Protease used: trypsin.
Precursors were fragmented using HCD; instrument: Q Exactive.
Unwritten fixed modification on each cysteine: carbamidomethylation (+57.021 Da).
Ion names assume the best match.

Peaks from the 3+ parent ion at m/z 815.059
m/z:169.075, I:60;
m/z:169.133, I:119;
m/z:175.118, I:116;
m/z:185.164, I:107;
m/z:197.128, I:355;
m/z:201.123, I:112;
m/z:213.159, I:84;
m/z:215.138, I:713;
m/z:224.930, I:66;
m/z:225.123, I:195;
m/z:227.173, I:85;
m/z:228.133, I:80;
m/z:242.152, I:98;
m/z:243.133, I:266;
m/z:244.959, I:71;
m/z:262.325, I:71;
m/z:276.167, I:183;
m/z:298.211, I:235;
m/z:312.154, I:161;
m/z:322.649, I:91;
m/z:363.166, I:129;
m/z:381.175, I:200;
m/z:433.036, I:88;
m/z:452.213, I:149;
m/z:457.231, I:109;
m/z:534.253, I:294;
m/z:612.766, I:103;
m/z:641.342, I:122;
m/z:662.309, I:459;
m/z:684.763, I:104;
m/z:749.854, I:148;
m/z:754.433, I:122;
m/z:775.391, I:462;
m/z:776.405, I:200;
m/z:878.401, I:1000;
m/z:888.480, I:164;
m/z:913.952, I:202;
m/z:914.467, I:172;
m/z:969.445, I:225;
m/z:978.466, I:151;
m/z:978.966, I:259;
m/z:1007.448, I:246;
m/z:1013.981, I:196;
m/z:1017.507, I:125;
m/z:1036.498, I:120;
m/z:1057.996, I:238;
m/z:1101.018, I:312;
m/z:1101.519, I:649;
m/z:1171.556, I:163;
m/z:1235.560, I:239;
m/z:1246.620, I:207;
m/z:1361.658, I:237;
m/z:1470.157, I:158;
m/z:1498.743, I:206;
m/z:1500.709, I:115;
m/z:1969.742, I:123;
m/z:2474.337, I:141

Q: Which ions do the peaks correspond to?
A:
y1: 175.118
int(LS): 201.123
a2: 215.138
b2-H2O: 225.123
int(LL): 227.173
int(QL): 242.152
b2: 243.133
y2: 276.167
b3-H2O: 312.154
y5-H2O^2: 322.649
y4: 534.253
y5: 662.309
y12^2: 749.854
y6: 775.391
y7: 888.480
y15^2: 913.952
y16-H2O^2: 969.445
y16^2: 978.466
y16^2 isotope: 978.966
y17^2: 1013.981
y8: 1017.507
y19^2: 1101.018
y19^2 isotope: 1101.519
y10: 1246.620
y11: 1361.658
y12: 1498.743

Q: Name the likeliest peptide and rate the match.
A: {"ELSSAESQLHDTQELLQEETR": "99%"}

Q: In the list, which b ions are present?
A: b2.